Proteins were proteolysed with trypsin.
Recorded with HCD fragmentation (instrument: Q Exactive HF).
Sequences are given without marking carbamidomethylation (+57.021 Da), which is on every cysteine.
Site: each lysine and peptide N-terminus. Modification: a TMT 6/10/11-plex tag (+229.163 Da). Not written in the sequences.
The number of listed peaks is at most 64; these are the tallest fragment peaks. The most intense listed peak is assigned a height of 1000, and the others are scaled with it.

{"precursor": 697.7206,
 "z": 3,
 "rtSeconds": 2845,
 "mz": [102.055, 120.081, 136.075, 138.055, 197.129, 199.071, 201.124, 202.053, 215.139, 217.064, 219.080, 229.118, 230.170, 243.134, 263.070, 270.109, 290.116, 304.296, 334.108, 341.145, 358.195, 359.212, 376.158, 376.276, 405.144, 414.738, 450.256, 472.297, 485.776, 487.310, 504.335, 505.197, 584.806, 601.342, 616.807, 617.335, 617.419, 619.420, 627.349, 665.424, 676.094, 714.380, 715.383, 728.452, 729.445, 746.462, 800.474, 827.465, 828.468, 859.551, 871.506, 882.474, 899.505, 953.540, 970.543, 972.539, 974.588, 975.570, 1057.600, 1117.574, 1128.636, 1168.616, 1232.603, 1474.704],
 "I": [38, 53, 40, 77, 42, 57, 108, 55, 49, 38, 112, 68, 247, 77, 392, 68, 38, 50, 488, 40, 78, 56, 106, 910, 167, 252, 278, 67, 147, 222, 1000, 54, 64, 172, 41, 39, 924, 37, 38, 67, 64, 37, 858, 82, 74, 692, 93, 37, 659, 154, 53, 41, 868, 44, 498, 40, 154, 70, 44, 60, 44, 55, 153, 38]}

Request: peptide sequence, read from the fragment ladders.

The precursor's neutral mass is 2090.140 Da, given m/z 697.7206 and charge 3+.

The y-ion series, read from the C-terminus, with a start of 19.018 (water plus a proton):
y1 376.276: +357.258 = K(+229.16)
y2 504.335: +128.059 = Q
y3 617.419: +113.084 = L/I
y4 746.462: +129.043 = E
y5 859.551: +113.089 = L/I
From the end of the y ladder to the whole peptide (MH+): 1231.60 = a gap of unknown composition

b fragments, read from the N-terminus, starting with one proton (1.007):
b1 359.212: +358.205 = E with the terminal +229.16
b2 472.297: +113.085 = L/I
b3 601.342: +129.045 = E
b4 715.383: +114.041 = N
b5 828.468: +113.085 = L/I
b6 899.505: +71.037 = A
b7 970.543: +71.038 = A
b8 1117.574: +147.031 = M(+15.99)
b9 1232.603: +115.029 = D

The matched peptide reads ELENLAAM(+15.99)DLELQK and has a calculated mass of 2090.134 Da. The masses do not tell L from I, so that choice is not read from the ladders.

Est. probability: 0.99
Fragment annotation:
ion	m/z
immonium E	102.055
internal DL-CO	201.124
internal LE-CO	215.139
internal AM(+15.99)	219.080
internal DL	229.118
whole tag	230.170
internal LE	243.134
internal M(+15.99)D	263.070
internal AAM(+15.99)	290.116
internal AM(+15.99)D	334.108
b1	359.212
y1	376.276
internal AAM(+15.99)D	405.144
b2	472.297
y2-NH3	487.310
y2	504.335
internal M(+15.99)DLE	505.197
b3	601.342
y3	617.419
b4	715.383
y4-H2O	728.452
y4	746.462
a5	800.474
b5	828.468
y5	859.551
a6	871.506
b6-NH3	882.474
b6	899.505
b7	970.543
b8	1117.574
b9	1232.603